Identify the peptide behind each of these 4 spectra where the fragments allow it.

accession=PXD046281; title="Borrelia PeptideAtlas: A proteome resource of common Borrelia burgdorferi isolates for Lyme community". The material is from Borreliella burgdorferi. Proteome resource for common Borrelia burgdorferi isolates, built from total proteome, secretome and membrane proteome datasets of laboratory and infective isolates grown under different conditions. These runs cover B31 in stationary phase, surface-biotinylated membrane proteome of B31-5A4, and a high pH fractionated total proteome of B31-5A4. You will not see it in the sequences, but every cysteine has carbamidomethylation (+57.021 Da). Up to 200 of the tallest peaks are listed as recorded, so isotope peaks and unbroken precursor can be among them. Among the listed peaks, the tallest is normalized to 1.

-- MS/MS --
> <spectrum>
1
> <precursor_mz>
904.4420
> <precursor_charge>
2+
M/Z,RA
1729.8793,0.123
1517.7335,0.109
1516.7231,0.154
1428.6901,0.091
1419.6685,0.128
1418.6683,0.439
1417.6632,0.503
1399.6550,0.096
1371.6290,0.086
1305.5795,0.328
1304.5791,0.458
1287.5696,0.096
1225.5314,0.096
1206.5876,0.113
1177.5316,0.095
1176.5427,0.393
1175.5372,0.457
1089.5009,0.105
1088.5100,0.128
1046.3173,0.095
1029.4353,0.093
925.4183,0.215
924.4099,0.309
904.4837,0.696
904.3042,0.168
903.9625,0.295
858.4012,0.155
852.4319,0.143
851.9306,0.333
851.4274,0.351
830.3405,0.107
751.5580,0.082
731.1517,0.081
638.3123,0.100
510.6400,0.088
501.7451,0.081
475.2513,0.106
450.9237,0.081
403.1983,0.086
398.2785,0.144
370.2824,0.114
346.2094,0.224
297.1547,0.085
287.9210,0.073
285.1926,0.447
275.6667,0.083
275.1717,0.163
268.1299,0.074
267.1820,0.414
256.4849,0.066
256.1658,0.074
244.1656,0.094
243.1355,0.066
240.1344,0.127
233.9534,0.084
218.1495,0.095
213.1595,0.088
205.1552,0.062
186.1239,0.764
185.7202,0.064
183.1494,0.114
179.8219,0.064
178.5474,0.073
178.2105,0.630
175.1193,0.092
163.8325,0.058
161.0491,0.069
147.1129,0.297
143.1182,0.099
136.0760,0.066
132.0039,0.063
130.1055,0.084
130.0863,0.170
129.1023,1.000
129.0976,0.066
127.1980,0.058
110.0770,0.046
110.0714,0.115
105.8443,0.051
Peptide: unidentified

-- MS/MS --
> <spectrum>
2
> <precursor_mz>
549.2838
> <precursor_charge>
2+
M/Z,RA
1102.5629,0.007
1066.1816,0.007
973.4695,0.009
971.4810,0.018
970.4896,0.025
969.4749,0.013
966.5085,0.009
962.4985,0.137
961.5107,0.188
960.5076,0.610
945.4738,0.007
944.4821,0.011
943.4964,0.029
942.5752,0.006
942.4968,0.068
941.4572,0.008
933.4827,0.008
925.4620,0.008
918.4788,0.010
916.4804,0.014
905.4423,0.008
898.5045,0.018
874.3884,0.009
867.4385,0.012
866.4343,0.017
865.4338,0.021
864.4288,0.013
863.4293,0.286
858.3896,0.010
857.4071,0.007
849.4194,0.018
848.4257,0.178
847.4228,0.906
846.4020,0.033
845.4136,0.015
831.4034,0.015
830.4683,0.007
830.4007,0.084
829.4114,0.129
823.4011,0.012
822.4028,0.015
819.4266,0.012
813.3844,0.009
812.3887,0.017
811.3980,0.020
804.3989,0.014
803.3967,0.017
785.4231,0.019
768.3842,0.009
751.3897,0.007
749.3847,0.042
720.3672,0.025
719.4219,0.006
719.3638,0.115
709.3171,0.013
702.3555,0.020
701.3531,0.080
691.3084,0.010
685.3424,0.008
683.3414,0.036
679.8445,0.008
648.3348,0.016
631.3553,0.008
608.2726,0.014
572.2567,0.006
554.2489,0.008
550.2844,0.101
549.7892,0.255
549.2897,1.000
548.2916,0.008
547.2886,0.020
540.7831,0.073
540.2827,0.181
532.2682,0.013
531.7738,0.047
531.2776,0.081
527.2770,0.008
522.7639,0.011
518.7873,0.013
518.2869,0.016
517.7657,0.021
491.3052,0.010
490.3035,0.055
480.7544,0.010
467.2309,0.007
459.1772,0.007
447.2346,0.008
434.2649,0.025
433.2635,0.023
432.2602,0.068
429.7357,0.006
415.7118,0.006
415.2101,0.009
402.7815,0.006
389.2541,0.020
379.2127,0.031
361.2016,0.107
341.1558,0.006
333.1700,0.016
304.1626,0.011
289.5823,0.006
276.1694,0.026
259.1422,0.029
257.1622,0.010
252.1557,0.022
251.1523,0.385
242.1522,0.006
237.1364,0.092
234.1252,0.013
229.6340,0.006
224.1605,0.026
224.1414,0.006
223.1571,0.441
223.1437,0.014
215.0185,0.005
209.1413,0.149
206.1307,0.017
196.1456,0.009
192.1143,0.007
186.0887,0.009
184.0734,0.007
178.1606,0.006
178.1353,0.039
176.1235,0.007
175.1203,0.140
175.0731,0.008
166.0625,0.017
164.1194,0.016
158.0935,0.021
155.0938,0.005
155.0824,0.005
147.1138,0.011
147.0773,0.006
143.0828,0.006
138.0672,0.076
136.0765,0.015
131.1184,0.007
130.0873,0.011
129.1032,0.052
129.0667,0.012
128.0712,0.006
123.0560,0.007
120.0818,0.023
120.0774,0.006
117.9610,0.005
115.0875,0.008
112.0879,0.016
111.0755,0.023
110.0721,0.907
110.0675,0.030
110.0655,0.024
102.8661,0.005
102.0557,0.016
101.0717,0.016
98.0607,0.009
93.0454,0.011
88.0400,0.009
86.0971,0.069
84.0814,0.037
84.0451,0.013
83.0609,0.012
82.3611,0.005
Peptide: HLLDN(deam)RSNK - possible; alternatively HLLDNRSN(deam)K - possible
The doubt is over which residue is modified.
Fragment ions (first sequence): 549.29 (prec++), 110.07 (Imm-H), 847.42 (y7), 960.51 (y8), 223.16 (a2), 251.15 (b2), 549.79 (prec++ 13C), 961.51 (y8 13C), 540.28 (prec-H2O++), 848.43 (y7 13C), 962.50 (y8 13C2), 829.41 (y7-H2O), 550.28 (prec++ 13C2), 830.40 (y7-NH3), 540.78 (prec-H2O++ 13C), 86.10 (Imm-L/I), 942.50 (y8-H2O), 129.10 (y1-H2O), 84.08 (Imm-K-NH3), 943.50 (y8-H2O 13C), 224.16 (a2 13C), 111.08 (Imm-H 13C), 252.16 (b2 13C), 849.42 (y7 13C2), 112.09 (Imm-R-NH3), 831.40 (y7-NH3 13C), 819.43 (b7-H2O), 130.09 (y1-NH3), 147.11 (y1), 480.75 (y8++), 415.21 (y7-H2O++), 88.04 (Imm-D), 933.48 (b8-H2O), 467.23 (b8-H2O++), 415.71 (y7-H2O++ 13C)

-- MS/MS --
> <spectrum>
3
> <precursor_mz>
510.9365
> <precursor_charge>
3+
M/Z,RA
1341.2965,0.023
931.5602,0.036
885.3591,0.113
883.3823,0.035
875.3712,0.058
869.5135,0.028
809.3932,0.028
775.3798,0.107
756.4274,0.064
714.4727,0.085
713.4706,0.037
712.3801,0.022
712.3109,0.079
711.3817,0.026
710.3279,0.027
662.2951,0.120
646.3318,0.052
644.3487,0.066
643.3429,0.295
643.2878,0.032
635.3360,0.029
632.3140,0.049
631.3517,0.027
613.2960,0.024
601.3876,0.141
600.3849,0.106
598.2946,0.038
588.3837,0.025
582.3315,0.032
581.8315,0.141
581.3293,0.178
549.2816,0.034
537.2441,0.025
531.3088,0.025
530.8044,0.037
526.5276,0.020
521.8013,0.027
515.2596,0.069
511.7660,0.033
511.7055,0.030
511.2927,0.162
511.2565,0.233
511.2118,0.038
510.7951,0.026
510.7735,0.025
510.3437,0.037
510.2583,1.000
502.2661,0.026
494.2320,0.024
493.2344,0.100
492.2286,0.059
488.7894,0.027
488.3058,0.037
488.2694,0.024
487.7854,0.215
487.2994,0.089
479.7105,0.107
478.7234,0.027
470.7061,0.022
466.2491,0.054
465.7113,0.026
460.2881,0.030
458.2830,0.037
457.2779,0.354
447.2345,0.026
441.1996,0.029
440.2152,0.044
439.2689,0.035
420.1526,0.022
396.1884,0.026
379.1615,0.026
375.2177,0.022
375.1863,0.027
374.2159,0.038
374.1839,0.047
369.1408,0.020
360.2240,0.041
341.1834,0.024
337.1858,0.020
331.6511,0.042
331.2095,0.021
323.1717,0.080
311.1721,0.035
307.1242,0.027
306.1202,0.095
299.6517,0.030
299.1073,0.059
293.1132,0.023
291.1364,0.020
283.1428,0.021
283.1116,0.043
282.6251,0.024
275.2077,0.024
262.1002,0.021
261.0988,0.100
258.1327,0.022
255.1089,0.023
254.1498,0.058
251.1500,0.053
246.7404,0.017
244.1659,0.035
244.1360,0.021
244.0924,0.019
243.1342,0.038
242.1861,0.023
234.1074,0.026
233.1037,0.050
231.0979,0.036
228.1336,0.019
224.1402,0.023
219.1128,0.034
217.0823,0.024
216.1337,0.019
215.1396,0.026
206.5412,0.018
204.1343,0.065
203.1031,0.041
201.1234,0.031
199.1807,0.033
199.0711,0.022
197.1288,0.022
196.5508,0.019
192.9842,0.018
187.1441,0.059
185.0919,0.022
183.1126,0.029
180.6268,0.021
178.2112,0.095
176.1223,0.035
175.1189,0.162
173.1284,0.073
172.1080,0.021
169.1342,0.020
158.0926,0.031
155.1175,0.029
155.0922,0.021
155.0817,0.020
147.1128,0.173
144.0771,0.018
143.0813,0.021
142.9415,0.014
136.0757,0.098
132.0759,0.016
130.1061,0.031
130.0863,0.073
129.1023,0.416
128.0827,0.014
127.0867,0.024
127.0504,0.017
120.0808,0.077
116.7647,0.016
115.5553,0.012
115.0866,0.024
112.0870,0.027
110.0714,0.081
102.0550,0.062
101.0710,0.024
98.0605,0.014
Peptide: NKNSAM(ox)LIGEPGVGK - confident
Share of listed intensity explained: 25%
Fragment ions: 129.10 (y1-H2O), 457.28 (y5), 643.34 (y7), 147.11 (y1), 662.30 (b6), 775.38 (b7), 130.09 (y1-NH3), 515.26 (b5), 644.35 (y7 13C), 204.13 (y2), 756.43 (y8), 102.06 (Imm-E), 254.15 (internal-PGV), 331.65 (b6++), 360.22 (y4), 598.29 (b6-CH4SO), 374.22 (internal-M(ox)LI), 458.28 (y5 13C), 311.17 (internal-PGVG), 130.11 (y1-H2O 13C), 869.51 (y9), 711.38 (b7-CH4SO), 420.15 (internal-NSAM(ox)), 258.13 (b5++), 712.38 (b7-CH4SO 13C)

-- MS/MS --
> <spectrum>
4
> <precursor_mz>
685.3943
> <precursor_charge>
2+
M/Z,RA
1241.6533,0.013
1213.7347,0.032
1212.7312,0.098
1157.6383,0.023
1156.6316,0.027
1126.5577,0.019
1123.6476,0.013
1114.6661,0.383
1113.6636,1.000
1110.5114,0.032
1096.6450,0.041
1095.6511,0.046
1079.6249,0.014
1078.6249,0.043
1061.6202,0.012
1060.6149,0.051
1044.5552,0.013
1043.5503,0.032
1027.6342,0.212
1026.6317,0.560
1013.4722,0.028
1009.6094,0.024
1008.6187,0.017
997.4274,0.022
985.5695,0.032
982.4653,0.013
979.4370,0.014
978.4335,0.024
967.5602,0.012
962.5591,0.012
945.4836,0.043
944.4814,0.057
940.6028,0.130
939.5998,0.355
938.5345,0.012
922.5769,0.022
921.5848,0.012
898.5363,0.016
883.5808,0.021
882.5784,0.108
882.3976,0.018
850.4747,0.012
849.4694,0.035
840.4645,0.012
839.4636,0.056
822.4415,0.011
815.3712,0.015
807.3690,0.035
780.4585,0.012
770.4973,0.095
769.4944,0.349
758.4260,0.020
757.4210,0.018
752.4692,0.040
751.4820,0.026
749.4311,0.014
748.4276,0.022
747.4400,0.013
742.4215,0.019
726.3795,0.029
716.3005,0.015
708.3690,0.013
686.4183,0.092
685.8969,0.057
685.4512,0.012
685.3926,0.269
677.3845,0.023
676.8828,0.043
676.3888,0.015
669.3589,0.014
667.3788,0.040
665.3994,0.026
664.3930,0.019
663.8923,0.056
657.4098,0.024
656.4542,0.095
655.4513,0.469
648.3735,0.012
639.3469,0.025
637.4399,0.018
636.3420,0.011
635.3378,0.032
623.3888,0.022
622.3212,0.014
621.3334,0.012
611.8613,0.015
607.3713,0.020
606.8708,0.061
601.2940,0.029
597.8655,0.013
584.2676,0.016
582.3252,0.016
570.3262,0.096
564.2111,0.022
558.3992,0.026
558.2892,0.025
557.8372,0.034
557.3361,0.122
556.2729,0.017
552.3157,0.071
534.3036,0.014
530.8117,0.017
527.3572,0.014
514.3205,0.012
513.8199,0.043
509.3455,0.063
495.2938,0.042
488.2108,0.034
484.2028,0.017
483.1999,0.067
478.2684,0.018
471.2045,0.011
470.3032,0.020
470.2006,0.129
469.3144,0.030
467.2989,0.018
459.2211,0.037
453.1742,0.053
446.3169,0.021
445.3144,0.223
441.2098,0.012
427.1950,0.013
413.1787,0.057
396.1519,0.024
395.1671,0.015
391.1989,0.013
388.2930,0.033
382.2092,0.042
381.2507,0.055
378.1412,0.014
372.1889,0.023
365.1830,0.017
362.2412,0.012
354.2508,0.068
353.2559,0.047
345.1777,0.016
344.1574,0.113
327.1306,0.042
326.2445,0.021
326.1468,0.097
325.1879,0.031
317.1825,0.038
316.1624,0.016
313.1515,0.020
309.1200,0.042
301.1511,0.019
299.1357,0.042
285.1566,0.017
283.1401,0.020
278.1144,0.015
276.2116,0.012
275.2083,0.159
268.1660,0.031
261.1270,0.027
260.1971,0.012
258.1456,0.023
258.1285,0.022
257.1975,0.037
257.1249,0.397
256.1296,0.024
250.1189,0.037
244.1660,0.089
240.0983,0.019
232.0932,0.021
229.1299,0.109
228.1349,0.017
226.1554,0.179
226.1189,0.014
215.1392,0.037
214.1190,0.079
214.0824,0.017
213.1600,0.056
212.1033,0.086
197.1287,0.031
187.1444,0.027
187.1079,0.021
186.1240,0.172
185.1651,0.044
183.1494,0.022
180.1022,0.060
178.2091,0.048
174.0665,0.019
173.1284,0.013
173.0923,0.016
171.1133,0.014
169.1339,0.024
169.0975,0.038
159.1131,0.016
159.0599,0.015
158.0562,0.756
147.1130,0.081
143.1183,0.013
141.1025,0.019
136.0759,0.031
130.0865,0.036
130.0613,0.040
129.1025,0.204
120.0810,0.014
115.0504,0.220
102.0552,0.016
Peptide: (ac)-N(deam)VSSGINPIGIKK - probable
Share of listed intensity explained: 52%
Fragment ions: 1113.66 (y11), 1026.63 (y10), 655.45 (y6), 1114.67 (y11 13C), 939.60 (y9), 769.49 (y7), 685.39 (prec++), 445.31 (y4), 1027.63 (y10 13C), 129.10 (y1-H2O), 275.21 (y2), 940.60 (y9 13C), 557.34 (y11++), 882.58 (y8), 1212.73 (y12), 770.50 (y7 13C), 656.45 (y6 13C), 212.10 (internal-NP), 147.11 (y1), 509.35 (internal-PIGIK), 606.87 (y12++), 685.90 (prec++ 13C), 381.25 (internal-PIGI), 1095.65 (y11-H2O), 513.82 (y10++), 676.88 (prec-NH3++), 382.21 (internal-GINP), 1096.65 (y11-H2O 13C), 752.47 (y7-NH3), 169.10 (internal-VS-H2O), 257.20 (y2-H2O), 130.09 (y1-NH3), 557.84 (y11++ 13C), 388.29 (y3), 1213.73 (y12 13C), 268.17 (internal-PIG), 325.19 (internal-INP), 558.40 (y5), 1009.61 (y10-NH3), 372.19 (internal-SGIN), 258.15 (internal-SGI), 677.38 (prec-NH3++ 13C), 922.58 (y9-NH3), 187.11 (internal-VS), 232.09 (internal-SSG), 883.58 (y8 13C), 446.32 (y4 13C), 470.30 (y9++), 607.37 (y12++ 13C), 285.16 (internal-GIN), 214.08 (internal-SSG-H2O), 228.13 (internal-IN), 1008.62 (y10-H2O), 159.11 (internal-VS-CO), 345.18 (internal-SSGI), 676.39 (prec-H2O++), 171.11 (internal-GI), 143.12 (internal-GI-CO), 597.87 (y12-H2O++), 276.21 (y2 13C), 514.32 (y10++ 13C)